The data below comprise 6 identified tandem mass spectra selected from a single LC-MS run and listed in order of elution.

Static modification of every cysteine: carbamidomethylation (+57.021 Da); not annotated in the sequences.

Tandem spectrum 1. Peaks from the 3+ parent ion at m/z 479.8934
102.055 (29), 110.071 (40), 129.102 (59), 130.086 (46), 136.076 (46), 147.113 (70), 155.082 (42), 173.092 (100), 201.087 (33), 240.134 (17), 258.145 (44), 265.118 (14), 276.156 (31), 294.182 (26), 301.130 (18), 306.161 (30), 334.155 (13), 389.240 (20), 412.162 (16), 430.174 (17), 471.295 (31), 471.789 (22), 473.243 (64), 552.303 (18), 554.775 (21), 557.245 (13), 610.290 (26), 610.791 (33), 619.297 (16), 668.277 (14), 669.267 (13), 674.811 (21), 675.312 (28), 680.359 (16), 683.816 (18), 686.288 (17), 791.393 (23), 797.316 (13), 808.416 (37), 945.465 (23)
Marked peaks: 102.055 = imm E | 110.071 = imm H | 129.102 = y1-H2O | 130.086 = y1-NH3 | 136.076 = imm Y | 147.113 = y1 | 173.092 = a2 | 201.087 = b2 | 258.145 = y2-H2O | 276.156 = y2 | 301.130 = YH internal | 389.240 = y3 | 412.162 = EYH-H2O internal | 430.174 = EYH internal | 473.243 = y7^2 | 552.303 = y4 | 554.775 = y8^2 | 557.245 = YHQQ internal | 610.290 = y9-H2O^2 | 610.791 = y9-H2O^2+i | 619.297 = y9^2 | 674.811 = y10-H2O^2 | 675.312 = y10-H2O^2+i | 680.359 = y5 | 683.816 = y10^2 | 791.393 = y6-NH3 | 808.416 = y6
Proposed peptide: AEEYHQQYLEK (99%)
Neutral mass: 1436.658 Da; Order taken from the database: none

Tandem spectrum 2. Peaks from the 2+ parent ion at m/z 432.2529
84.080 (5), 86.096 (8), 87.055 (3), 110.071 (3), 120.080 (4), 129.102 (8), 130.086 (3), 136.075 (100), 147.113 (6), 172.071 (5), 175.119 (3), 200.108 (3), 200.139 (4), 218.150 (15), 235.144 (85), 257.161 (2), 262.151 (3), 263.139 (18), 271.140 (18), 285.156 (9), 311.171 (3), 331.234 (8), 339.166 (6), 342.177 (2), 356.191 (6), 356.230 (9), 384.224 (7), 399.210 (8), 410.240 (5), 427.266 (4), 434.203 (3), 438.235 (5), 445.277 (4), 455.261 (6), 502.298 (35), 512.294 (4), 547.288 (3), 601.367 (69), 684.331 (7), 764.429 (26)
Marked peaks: 84.080 = imm K-NH3 | 86.096 = imm L/I | 87.055 = imm N | 129.102 = y1-H2O | 130.086 = y1-NH3 | 136.075 = imm Y | 147.113 = y1 | 172.071 = GN internal | 200.139 = y2-H2O | 218.150 = y2 | 235.144 = a2 | 263.139 = b2 | 271.140 = VGN internal | 285.156 = GNL internal | 331.234 = y3 | 356.191 = GNLA internal | 384.224 = VGNL internal | 427.266 = y4-H2O | 434.203 = YVGN internal | 445.277 = y4 | 502.298 = y5 | 601.367 = y6 | 764.429 = y7
Proposed peptide: VYVGNLAK (99%)
Protein's organism: Pisum sativum; Neutral mass: 862.491 Da; Order taken from the database: none

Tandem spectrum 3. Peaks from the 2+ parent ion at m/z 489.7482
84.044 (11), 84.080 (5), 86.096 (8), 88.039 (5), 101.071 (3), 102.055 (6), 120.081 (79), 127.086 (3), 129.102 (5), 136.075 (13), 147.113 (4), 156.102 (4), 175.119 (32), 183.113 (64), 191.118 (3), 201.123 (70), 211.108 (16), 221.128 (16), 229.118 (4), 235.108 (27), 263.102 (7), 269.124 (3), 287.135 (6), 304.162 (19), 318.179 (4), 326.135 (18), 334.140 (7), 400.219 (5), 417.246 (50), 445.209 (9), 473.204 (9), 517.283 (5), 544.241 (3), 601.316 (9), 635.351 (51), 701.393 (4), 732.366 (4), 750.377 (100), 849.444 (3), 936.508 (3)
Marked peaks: 84.044 = imm E-H2O | 86.096 = imm L/I | 88.039 = imm D | 102.055 = a1 | 120.081 = imm F | 175.119 = y1 | 201.123 = a2 | 211.108 = b2-H2O | 229.118 = b2 | 235.108 = DF-CO internal | 263.102 = DF internal | 287.135 = y2-NH3 | 304.162 = y2 | 318.179 = y5^2 | 326.135 = b3-H2O | 334.140 = DFA internal | 400.219 = y3-NH3 | 417.246 = y3 | 473.204 = b4-H2O | 544.241 = b5-H2O | 635.351 = y5 | 732.366 = y6-H2O | 750.377 = y6 | 849.444 = y7
Proposed peptide: EVDFALER (99%)
Protein's organism: Pisum sativum; Neutral mass: 977.482 Da; Order taken from the database: F4-A5

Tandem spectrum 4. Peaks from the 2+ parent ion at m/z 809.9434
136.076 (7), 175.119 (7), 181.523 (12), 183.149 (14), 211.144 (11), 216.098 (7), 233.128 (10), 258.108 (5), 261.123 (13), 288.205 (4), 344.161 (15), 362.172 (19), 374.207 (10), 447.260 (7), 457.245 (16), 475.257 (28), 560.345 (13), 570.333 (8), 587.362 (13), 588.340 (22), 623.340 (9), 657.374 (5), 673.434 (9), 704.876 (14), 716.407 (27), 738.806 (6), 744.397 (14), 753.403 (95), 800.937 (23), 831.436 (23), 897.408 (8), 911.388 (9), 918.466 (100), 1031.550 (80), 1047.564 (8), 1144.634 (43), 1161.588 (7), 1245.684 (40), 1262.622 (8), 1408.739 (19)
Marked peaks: 136.076 = imm Y | 175.119 = y1 | 183.149 = a2 | 211.144 = b2 | 233.128 = PY-CO internal | 261.123 = PY internal | 288.205 = y2 | 344.161 = PYT-H2O internal | 362.172 = PYT internal | 374.207 = b3 | 447.260 = a4 | 457.245 = b4-H2O | 475.257 = b4 | 560.345 = a5 | 570.333 = b5-H2O | 587.362 = y5 | 588.340 = b5 | 623.340 = y11^2 | 704.876 = y12^2 | 716.407 = y6 | 744.397 = y13-H2O^2 | 753.403 = y13^2 | 800.937 = precursor-H2O^2 | 831.436 = y7 | 918.466 = y8 | 1031.550 = y9 | 1144.634 = y10 | 1245.684 = y11 | 1408.739 = y12
Proposed peptide: LPYTLLSDEGNKIR (99%)
Protein's organism: Pisum sativum; Neutral mass: 1617.872 Da; Order taken from the database: G10-K12

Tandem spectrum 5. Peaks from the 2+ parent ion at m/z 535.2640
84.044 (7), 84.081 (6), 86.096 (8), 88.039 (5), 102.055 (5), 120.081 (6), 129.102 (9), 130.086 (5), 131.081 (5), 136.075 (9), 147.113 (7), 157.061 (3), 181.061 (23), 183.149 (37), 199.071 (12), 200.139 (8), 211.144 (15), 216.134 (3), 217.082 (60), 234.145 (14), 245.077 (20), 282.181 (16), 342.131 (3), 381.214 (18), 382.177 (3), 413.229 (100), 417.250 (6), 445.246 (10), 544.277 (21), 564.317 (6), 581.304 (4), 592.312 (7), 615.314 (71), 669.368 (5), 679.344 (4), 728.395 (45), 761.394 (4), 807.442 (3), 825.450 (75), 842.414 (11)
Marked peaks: 84.044 = imm E-H2O | 84.081 = imm K-NH3 | 86.096 = imm L/I | 88.039 = a1 | 102.055 = imm E | 120.081 = imm F | 129.102 = y1-H2O | 130.086 = y1-NH3 | 136.075 = imm Y | 147.113 = y1 | 183.149 = PL-CO internal | 211.144 = PL internal | 216.134 = y2-H2O | 217.082 = a2 | 234.145 = y2 | 245.077 = b2 | 282.181 = PLA internal | 342.131 = b3 | 381.214 = y3 | 382.177 = AYF internal | 413.229 = y7^2 | 445.246 = PLAY internal | 544.277 = y4 | 592.312 = PLAYF internal | 615.314 = y5 | 679.344 = PLAYFS internal | 728.395 = y6 | 807.442 = y7-H2O | 825.450 = y7
Proposed peptide: DEPLAYFSK (99%)
Protein's organism: Pisum sativum; Neutral mass: 1068.513 Da; Order taken from the database: D1-E2

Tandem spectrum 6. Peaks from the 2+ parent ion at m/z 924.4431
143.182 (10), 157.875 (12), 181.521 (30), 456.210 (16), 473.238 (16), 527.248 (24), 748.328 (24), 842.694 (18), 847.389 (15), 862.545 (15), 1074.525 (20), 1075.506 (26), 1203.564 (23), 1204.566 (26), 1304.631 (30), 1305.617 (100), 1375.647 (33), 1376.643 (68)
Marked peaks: 456.210 = b5-NH3 | 473.238 = b5 | 527.248 = b6-NH3 | 748.328 = y5 | 847.389 = y6 | 1074.525 = y8 | 1203.564 = y9 | 1204.566 = y9+i | 1304.631 = y10 | 1375.647 = y11
Proposed peptide: TGSNLATENLVEEWER (90%)
Protein's organism: Pisum sativum; Neutral mass: 1846.872 Da; Order taken from the database: T1-L5, N9-L10, E12-R16

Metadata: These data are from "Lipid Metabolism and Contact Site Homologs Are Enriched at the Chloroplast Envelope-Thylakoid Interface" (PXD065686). Taxonomy: Lathyrus oleraceus. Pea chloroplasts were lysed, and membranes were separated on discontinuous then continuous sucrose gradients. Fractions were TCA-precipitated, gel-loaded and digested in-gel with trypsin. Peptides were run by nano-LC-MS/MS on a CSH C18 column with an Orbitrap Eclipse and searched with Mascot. Sample conditions: material: chloroplast membrane fraction; extract: sucrose gradient membrane fraction, in-gel tryptic digest. Enzyme: trypsin. Tandem mass spectra were obtained on Orbitrap Eclipse.